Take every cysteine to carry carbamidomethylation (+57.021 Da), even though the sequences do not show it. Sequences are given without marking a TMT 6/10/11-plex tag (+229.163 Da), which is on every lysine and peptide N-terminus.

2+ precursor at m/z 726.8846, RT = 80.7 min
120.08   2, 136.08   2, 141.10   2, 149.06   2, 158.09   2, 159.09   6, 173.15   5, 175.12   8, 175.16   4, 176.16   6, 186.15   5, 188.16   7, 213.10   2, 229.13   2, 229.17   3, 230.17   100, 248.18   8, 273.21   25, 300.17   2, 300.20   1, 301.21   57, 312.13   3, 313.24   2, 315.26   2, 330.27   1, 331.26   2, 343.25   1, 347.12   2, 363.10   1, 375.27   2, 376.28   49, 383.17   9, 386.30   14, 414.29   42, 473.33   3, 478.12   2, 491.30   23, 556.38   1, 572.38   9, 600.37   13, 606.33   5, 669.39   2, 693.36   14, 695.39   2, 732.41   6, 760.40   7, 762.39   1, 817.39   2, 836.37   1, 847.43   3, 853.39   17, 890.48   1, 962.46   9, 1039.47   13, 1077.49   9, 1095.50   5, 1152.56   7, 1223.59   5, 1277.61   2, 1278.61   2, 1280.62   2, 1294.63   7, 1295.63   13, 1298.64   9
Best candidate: ALWCSDDK
Match probability: 0.99
Mods: only the fixed ones
Elemental formula: C58[13C]8H103N13[15N]2O19S
Matched intensity: 76%
Bond coverage: 7 of 7
Taxon: Mus musculus
Precursor neutral mass: 1451.755 Da
Peak annotations:
  230.17 intact tag
  301.21 b(1)
  376.28 y(1)
  414.29 b(2)
  273.21 a(1)
  491.30 y(2)
  853.39 y(5)
  386.30 a(2)
  693.36 y(4)
  1039.47 y(6)
  600.37 b(3)
  962.46 b(6)
  572.38 a(3)
  1077.49 b(7)
  760.40 b(4)
  1152.56 y(7)
  732.41 a(4)
  159.09 Imm-W
  606.33 y(3)
  847.43 b(5)
  478.12 internal CSDD
  300.17 internal LW
  347.12 internal WC
  836.37 y(5)-17
  363.10 internal CSD

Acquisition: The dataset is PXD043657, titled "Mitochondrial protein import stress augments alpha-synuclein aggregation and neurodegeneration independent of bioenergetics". The sample derives from Mus musculus. Experimental condition: material: spinal cord, Triton X-100 insoluble fraction; extract: 0.5% Triton X-100 insoluble fraction. The protein sample was treated with trypsin for digestion. Spectra from Orbitrap Fusion Lumos.